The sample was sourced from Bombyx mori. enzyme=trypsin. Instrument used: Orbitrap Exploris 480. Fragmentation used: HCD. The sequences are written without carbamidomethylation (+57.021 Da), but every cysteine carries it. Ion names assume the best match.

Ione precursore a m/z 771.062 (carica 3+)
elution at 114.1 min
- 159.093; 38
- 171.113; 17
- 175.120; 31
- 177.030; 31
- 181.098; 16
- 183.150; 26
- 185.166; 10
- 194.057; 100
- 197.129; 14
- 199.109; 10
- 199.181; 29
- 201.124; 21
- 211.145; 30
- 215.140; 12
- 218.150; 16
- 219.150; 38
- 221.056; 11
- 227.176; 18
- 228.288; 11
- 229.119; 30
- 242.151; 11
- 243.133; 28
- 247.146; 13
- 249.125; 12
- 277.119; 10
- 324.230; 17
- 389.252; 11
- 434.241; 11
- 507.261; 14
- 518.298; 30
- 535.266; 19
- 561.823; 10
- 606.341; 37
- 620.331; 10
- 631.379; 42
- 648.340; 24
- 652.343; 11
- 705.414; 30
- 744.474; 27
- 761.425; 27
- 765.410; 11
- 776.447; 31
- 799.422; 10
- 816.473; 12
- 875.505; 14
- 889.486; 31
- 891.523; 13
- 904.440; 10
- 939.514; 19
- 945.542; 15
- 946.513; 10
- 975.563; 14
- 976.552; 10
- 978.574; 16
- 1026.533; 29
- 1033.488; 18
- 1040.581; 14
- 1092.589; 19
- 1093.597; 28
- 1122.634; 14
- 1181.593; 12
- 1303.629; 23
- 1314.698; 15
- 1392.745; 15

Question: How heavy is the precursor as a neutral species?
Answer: 2310.164 Da, calculated as (m/z − 1.00728) × 3.

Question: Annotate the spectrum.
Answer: 159.09: immonium W, 175.12: y1, 219.15: a2, 247.15: b2, 389.25: y3, 518.30: y4, 631.38: y5, 744.47: y6, 891.52: y7, 978.57: y8, 1093.60: y9, 1392.75: y12

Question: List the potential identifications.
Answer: VFDEWNKGELDSFLIEITR
Certainty: almost certain

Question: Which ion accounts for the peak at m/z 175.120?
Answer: It is y1 at m/z 175.120: the last residue (R), charge 1+.

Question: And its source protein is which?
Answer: 6-phosphogluconate dehydrogenase, decarboxylating (733113, Q1HPX8), residues 220 to 238 (other genes whose proteins hold it: 1).